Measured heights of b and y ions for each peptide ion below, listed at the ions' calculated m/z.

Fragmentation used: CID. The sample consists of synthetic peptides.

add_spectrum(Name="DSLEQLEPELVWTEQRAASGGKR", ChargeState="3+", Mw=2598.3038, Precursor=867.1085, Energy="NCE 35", productMz=[316.150, 445.193, 465.765, 530.286, 573.251, 580.810, 673.850, 686.336, 723.384, 779.926, 802.464, 815.378, 844.447, 892.974, 957.495, 977.481, 1013.000, 1014.037, 1041.474, 1059.565, 1078.066, 1142.588, 1154.558, 1199.130, 1213.103, 1253.626], rel_int=[1, 5, 2, 1, 5, 3, 8, 10, 7, 9, 2, 18, 11, 88, 100, 2, 1, 70, 2, 2, 56, 35, 2, 1, 2, 2], ann=["b3", "b4", "y9^2+", "y10^2+", "b5", "y11^2+", "y12^2+", "b6", "y13^2+", "y14^2+", "y8", "b7", "y15^2+", "y16^2+", "y17^2+", "b16^2+", "b17^2+", "y18^2+", "b9", "y10", "y19^2+", "y20^2+", "b10", "y21^2+", "b22^2+", "b11"])

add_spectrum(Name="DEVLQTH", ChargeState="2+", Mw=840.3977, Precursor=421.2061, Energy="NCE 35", productMz=[156.077, 245.077, 257.124, 299.171, 344.145, 363.693, 385.183, 457.229, 498.267, 585.288, 597.336], rel_int=[1, 84, 9, 5, 53, 1, 28, 16, 100, 4, 98], ann=["y1", "b2", "y2", "y5^2+", "b3", "y6^2+", "y3", "b4", "y4", "b5", "y5"])

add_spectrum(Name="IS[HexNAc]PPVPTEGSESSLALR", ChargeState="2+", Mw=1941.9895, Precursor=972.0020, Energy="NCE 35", productMz=[770.404, 919.484, 1246.627, 1442.749, 1539.801], rel_int=[100, 1, 14, 1, 2], ann=["y15^2+", "y9", "y12", "y14", "y15"])

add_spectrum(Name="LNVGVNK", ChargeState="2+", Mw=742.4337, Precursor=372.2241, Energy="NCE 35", productMz=[147.113, 228.134, 258.661, 261.156, 315.682, 327.203, 360.224, 384.224, 417.246, 483.293, 516.314, 597.336, 630.357], rel_int=[5, 75, 2, 11, 2, 26, 15, 2, 76, 5, 100, 2, 20], ann=["y1", "b2", "y5^2+", "y2", "y6^2+", "b3", "y3", "b4", "y4", "b5", "y5", "b6", "y6"])

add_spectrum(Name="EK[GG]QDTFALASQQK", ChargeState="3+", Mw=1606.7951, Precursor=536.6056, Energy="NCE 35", productMz=[275.171, 281.153, 337.695, 358.664, 372.188, 373.214, 403.230, 432.198, 446.748, 467.717, 490.262, 497.272, 500.246, 524.259, 554.785, 559.777, 561.299, 603.293, 615.273, 618.815, 667.323, 674.383, 716.321, 731.352, 745.420, 863.389, 892.489, 934.427, 1047.510], rel_int=[6, 2, 19, 4, 2, 9, 18, 8, 9, 36, 77, 1, 3, 52, 1, 70, 100, 32, 1, 1, 4, 30, 4, 21, 13, 8, 1, 12, 1], ann=["y2", "y5^2+", "y6^2+", "b5^2+", "b2", "y7^2+", "y3", "b6^2+", "y8^2+", "b7^2+", "y4", "y9^2+", "b3", "b8^2+", "y10^2+", "b9^2+", "y5", "b10^2+", "b4", "y11^2+", "b11^2+", "y6", "b5", "b12^2+", "y7", "b6", "y8", "b7", "b8"])

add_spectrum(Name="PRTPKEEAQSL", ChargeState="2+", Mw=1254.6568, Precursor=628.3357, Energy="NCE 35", productMz=[254.161, 347.193, 355.209, 402.709, 418.230, 419.725, 452.262, 455.243, 501.759, 519.272, 547.272, 562.788, 579.809, 580.357, 676.315, 709.399, 838.442, 901.463, 909.479, 1002.510, 1037.537], rel_int=[17, 7, 20, 2, 10, 5, 2, 10, 49, 100, 12, 68, 17, 41, 5, 15, 29, 12, 20, 12, 10], ann=["b2", "y3", "b3", "y7^2+", "y4", "b7^2+", "b4", "b8^2+", "y9^2+", "b9^2+", "y5", "b10^2+", "y10^2+", "b5", "y6", "b6", "b7", "y8", "b8", "y9", "b9"])